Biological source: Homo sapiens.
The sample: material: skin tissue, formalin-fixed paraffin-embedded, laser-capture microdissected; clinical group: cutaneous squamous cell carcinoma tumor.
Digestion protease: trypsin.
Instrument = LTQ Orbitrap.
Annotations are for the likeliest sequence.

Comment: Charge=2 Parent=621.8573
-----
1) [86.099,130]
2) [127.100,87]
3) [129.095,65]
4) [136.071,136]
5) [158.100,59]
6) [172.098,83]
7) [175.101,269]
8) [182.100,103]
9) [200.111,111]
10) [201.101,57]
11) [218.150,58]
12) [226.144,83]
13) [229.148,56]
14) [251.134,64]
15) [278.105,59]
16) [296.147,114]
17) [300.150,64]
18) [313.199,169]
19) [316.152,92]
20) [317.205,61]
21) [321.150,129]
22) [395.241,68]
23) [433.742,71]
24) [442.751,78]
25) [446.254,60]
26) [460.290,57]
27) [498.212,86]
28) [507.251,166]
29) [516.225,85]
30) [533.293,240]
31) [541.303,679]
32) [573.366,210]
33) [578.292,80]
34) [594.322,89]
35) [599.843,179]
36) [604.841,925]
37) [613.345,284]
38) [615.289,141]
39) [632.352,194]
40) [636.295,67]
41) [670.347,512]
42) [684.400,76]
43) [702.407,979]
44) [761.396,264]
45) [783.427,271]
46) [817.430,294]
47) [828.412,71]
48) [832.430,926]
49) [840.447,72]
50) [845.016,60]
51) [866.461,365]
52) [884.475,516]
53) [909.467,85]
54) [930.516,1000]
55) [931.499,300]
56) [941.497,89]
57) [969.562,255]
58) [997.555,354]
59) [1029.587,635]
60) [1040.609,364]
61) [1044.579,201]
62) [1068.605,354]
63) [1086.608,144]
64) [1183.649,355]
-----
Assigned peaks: 930.52 -> y8, 702.41 -> y6, 541.30 -> b4, 1029.59 -> y9, 884.48 -> b7, 670.35 -> b5, 866.46 -> b7-H2O, 997.56 -> b8, 1068.61 -> b9, 817.43 -> y7, 613.35 -> precursor-NH3 2+, 783.43 -> b6, 969.56 -> a8, 573.37 -> y5, 313.20 -> b2, 684.40 -> y6-H2O, 433.74 -> b7-H2O 2+, 460.29 -> y4
Best hit: [Carbamidomethyl]-RVLDELTLAR (confidence 70%)
Measured neutral mass: 1241.700 Da